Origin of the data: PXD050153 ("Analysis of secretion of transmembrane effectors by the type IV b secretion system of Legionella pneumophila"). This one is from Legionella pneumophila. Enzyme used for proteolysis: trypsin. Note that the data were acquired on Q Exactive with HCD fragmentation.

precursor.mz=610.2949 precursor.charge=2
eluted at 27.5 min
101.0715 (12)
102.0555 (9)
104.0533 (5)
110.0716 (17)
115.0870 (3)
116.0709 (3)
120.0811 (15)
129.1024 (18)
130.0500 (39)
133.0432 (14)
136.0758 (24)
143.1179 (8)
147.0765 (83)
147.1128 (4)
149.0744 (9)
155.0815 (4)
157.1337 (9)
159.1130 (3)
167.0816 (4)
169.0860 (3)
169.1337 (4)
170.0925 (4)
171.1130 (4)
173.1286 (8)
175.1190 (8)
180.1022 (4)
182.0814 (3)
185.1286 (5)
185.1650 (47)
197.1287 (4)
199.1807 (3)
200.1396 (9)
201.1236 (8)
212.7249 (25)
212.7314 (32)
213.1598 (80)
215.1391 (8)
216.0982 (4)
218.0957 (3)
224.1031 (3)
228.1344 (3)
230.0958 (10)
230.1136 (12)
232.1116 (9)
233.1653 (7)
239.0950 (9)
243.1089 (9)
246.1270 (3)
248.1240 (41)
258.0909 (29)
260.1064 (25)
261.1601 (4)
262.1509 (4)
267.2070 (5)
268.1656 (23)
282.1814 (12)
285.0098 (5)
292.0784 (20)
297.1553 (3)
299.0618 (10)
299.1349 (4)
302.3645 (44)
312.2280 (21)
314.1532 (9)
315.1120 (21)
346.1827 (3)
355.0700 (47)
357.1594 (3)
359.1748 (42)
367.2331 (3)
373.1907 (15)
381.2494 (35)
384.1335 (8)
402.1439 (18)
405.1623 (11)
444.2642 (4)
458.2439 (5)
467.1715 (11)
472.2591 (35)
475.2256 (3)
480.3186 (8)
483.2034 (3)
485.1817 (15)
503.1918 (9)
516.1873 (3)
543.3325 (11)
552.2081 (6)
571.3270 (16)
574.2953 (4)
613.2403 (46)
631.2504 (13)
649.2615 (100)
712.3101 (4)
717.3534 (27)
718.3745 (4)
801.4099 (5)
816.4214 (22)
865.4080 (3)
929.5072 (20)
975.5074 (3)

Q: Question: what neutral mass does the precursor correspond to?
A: From (m/z − 1.00728) × 2 we get 1218.575 Da.

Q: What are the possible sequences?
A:
  VLVC[Carbamidomethyl]VPC[Carbamidomethyl]GSTQ, probability 99%

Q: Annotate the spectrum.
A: imm Q = 101.0715; y1-NH3 = 130.0500; imm C(cam) = 133.0432; y1 = 147.0765; a2 = 185.1650; b2 = 213.1598; y2-H2O = 230.1136; y2 = 248.1240; b3 = 312.2280; int PC[Carbamidomethyl]G = 315.1120; int C[Carbamidomethyl]VP = 357.1594; int VC[Carbamidomethyl]V = 359.1748; int LVC[Carbamidomethyl] = 373.1907; int PC[Carbamidomethyl]GS = 402.1439; a4 = 444.2642; b4 = 472.2591; int PC[Carbamidomethyl]GST = 503.1918; a5 = 543.3325; y5 = 552.2081; b5 = 571.3270; y6-H2O = 631.2504; y6 = 649.2615

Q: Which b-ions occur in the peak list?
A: b2, b3, b4 and b5.